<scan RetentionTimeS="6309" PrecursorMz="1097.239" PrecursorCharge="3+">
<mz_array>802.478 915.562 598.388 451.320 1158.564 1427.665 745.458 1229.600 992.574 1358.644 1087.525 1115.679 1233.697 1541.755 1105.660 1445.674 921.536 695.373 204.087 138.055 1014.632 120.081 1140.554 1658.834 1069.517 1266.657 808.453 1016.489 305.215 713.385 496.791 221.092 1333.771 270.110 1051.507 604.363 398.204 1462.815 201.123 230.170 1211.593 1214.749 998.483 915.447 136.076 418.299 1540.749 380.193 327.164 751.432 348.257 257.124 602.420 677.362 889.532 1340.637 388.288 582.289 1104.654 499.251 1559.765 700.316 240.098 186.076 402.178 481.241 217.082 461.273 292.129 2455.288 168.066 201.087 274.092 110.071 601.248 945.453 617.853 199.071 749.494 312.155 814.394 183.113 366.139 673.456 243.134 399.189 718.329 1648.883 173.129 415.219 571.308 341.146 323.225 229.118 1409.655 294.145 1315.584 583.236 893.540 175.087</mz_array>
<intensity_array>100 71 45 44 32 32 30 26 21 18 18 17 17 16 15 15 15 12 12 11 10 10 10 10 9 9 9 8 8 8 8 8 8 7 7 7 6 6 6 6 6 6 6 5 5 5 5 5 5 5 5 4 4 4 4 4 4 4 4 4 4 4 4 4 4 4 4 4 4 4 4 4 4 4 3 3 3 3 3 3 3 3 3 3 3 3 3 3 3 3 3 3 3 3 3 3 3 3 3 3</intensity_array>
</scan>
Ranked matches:
1. TGPAATTLSDTAAAESLVDSSEVTVIGFFK(tmtpro)	99%
Molecular formula: C139[13C]7H234N32[15N]2O51
Calculated mass: 3288.6938 Da
Intensity explained: 64%
Bonds covered: 19 of 29
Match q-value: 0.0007
Protein match: Protein disulfide-isomerase (P4hb, P04785)
Species: Rattus norvegicus
Order taken from the database: T1-A4, T7-L8, S9-D10, L17-E22
Assigned peaks: 120.081 imm F; 173.129 int LS-CO; 183.113 int LS-H2O; 199.071 int DT-H2O; 201.087 int AE; 201.123 int LS; 217.082 int DT; 229.118 int EV; 305.215 cleaved tag; 327.164 b4; 380.193 b5-H2O; 398.204 b5; 415.219 int SLVD; 451.320 y1; 481.241 b6-H2O; 499.251 b6; 582.289 b7-H2O; 598.388 y2; 695.373 b8-H2O; 713.385 b8; 745.458 y3; 802.478 y4; 915.447 b10; 915.562 y5; 998.483 b11-H2O; 1014.632 y6; 1016.489 b11; 1069.517 b12-H2O; 1087.525 b12; 1115.679 y7; 1140.554 b13-H2O; 1158.564 b13; 1211.593 b14-H2O; 1214.749 y8; 1229.600 b14; 1340.637 b15-H2O; 1358.644 b15; 1427.665 b16-H2O; 1445.674 b16; 1540.749 b17-H2O

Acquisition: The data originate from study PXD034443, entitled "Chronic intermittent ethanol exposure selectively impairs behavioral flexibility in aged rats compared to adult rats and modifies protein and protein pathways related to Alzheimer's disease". Sample source (organism): Rattus norvegicus. Sample conditions: material: hippocampus; time: young adult (8 weeks old at start); tmt mix: ethanol gavage and water gavage rats; fraction: 22. Protein cleavage by trypsin. Analysis was carried out on Q Exactive HF.